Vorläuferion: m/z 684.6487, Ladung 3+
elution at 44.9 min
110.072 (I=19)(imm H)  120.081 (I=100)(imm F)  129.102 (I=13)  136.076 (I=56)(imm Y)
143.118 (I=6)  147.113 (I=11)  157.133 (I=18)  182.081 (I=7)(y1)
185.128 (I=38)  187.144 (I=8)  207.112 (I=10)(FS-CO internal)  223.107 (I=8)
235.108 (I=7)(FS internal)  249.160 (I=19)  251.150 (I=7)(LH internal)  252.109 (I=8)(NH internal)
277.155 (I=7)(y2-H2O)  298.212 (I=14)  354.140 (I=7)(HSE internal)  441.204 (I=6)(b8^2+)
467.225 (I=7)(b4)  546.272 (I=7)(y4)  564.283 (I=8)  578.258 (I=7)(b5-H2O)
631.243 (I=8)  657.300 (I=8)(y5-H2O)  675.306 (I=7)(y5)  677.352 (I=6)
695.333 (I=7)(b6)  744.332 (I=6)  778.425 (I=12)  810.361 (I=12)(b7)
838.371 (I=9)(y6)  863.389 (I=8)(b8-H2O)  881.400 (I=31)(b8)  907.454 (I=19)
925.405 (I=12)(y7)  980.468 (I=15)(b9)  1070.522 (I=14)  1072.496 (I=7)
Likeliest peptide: ELHSEVDAVFSYENHLY
Confidence: near certain, 99%
Mods: none
Formula: C93H130N22O31
Error: -1.4 ppm
Intensity explained: 63%
From protein: Hemopexin (hpxa, A0A1S3PQV6)
Observed mass: 2050.924 Da

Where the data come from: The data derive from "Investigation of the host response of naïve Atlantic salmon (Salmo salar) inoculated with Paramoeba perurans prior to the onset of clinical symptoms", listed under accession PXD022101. The analysed material came from Salmo salar. Experimental condition: material: blood serum. Cleavage enzyme: trypsin. Data were collected with HCD fragmentation on Q Exactive.